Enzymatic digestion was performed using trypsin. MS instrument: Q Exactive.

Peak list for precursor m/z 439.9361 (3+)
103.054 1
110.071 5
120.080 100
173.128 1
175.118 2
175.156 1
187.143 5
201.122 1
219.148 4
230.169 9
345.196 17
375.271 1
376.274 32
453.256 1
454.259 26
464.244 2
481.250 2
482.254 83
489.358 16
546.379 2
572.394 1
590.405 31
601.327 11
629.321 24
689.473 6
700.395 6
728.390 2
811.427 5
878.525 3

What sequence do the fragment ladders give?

Taking the precursor at m/z 439.9361 with its charge of 3+, we get a neutral mass of 1316.786 Da.

For the y series, read from the C-terminus and start from water plus a proton (19.018):
y1 376.274: +357.256 = K(+229.16)
y2 489.358: +113.084 = L/I
y3 590.405: +101.047 = T
y4 689.473: +99.068 = V
Last y ion to whole peptide (MH+): 628.32 = a stretch that the mass alone does not identify

With a proton (1.007) as the starting point, the b ladder from the N-terminus reads:
b1 345.196: +344.189 = D with the terminal +229.16
b2 482.254: +137.058 = H
b3 629.321: +147.067 = F
b4 728.390: +99.069 = V
The gap from the last b ion to the whole peptide (MH+, less water) is 571.39, which corresponds to a stretch that the mass alone does not identify

The spectrum matches [TMT6plex]-DHFVTIK[TMT6plex], whose calculated mass is 1316.786 Da. The mass differences alone cannot distinguish L from I.

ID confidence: confident, 99%
Peaks accounted for:
mz,ion
376.27,y1
489.36,y2
590.41,y3
689.47,y4
345.20,b1
482.25,b2
629.32,b3
728.39,b4
572.39,y3-H2O
464.24,b2-H2O
811.43,b5-H2O
454.26,a2
601.33,a3
700.40,a4
173.13,int. VT-CO
201.12,int. VT
110.07,H immonium
120.08,F immonium
230.17,tag ion